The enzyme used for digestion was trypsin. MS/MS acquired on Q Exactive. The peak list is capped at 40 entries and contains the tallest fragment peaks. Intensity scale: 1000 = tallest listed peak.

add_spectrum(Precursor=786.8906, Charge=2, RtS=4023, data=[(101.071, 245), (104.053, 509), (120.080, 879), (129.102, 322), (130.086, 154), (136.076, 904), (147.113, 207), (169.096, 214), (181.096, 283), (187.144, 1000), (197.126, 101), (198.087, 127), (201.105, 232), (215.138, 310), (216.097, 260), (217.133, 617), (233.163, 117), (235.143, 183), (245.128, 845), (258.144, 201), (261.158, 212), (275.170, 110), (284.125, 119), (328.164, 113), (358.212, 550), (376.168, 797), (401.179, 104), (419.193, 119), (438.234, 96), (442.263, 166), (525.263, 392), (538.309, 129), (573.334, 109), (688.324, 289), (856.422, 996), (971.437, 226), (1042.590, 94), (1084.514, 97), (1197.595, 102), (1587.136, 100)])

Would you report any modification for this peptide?
None to report.

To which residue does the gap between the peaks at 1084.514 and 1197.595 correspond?
That is a gap of 113.081, so it matches leucine or isoleucine (L/I) (residue mass 113.084).

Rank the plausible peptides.
MPFLIDPAYSYQK
Probability: 99%

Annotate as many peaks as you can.
immonium Q (101.071), immonium M (104.053), immonium F (120.080), y1-H2O (129.102), y1-NH3 (130.086), immonium Y (136.076), y1 (147.113), int PA (169.096), a2 (201.105), int PF-CO (217.133), int FL-CO (233.163), int PF (245.128), y2-NH3 (258.144), int FL (261.158), y2 (275.170), int DPA (284.125), int PFL (358.212), b3 (376.168), int PAYS (419.193), y3 (438.234), y4 (525.263), y5 (688.324), y7 (856.422), y8 (971.437), y9 (1084.514), y10 (1197.595)

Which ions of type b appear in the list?
b3.

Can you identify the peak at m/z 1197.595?
The ion y10 accounts for m/z 1197.595: the last 10 residues (LIDPAYSYQK), charge 1+.

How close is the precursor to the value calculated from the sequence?
Referenced to the computed m/z of 786.8920, the error is -1.8 ppm.

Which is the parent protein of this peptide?
Methyl-accepting chemotaxis protein (HMPREF9195_01424, A0AA87NLM5, Treponema medium), residues 78 to 90.